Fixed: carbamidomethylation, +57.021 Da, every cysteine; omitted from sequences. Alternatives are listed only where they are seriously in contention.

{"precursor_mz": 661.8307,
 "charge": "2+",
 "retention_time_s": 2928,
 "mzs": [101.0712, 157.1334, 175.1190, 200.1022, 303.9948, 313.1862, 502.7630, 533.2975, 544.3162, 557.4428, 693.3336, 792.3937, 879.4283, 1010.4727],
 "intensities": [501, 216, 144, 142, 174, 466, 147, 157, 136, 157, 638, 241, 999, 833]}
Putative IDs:
1) LAQMSVCSSLAR (near certain, 99%)
Theoretical neutral mass: 1321.6482 Da
Precursor error: -1.1 ppm
Share of listed intensity explained: 88%
Bonds covered: 6 of 11
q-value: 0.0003
Source protein: 3'(2'),5'-bisphosphate nucleotidase 1 (BPNT1, M3XEI7)
Precursor neutral mass: 1321.647 Da
Order not fixed by the main ion series: L1-Q3, S8-A11
Assignments:
y1+: 175.1190
y5+: 533.2975
y6+: 693.3336
y7+: 792.3937
y8+: 879.4283
y9+: 1010.4727
b3+: 313.1862
a2+: 157.1334
int AQ: 200.1022
immonium Q: 101.0712

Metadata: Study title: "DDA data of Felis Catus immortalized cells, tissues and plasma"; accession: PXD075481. The specimen is from Felis catus. Conditions of this sample: material: brain tissue; health: healthy. The proteins underwent trypsin digestion. Tandem mass spectra were obtained on Q Exactive HF by means of HCD fragmentation.